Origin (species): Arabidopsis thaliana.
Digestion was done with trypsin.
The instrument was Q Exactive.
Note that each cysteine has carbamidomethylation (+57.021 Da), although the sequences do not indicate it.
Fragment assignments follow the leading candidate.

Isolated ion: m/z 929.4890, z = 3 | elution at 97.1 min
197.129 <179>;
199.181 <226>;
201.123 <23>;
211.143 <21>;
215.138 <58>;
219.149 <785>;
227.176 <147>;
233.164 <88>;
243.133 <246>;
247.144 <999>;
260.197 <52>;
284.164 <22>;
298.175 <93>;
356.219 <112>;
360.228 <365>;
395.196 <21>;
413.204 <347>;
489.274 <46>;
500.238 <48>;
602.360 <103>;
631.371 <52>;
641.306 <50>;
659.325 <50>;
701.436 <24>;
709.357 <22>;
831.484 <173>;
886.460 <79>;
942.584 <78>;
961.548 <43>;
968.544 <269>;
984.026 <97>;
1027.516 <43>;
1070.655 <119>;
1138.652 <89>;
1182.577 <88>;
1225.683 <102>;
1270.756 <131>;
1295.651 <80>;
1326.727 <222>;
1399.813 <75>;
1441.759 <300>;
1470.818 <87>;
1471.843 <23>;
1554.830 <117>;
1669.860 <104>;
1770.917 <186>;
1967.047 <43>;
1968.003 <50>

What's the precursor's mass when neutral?
It comes to 2785.445 Da, via (m/z − 1.00728) × 3.

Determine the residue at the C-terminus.
That is lysine (K).

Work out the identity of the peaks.
y2 +LK	260.20
y5 +EEL	631.37
y7 +SI	831.48
y8 +H	968.54
y10 +GI	1138.65
y11 +S	1225.68
y12 +T	1326.73
y13 +D	1441.76
y14 +I	1554.83
y15 +D	1669.86
y16 +T	1770.92
y18 +PV	1967.05
y18++	984.03
b2 +FV	247.14
b3 +I	360.23
b5 +IE	602.36
a2	219.15
internal PV	197.13
internal II-CO	199.18
internal VT	201.12
internal IE-CO	215.14
internal II	227.18
internal IE	243.13
internal SPV	284.16
internal PVT	298.18
internal IIE	356.22
internal PVTD	413.20

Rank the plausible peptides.
1) FVIIEMSPVTDIDTSGIHSIEELLK (confident)

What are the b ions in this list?
b2, b3 and b5.

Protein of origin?
Sulfate transporter 1.1 (SULTR1;1, Q9SAY1), residues 569 to 593; it is shared, with other genes numbering 3.

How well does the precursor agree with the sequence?
We calculate m/z 929.4893, so the error is -0.3 ppm.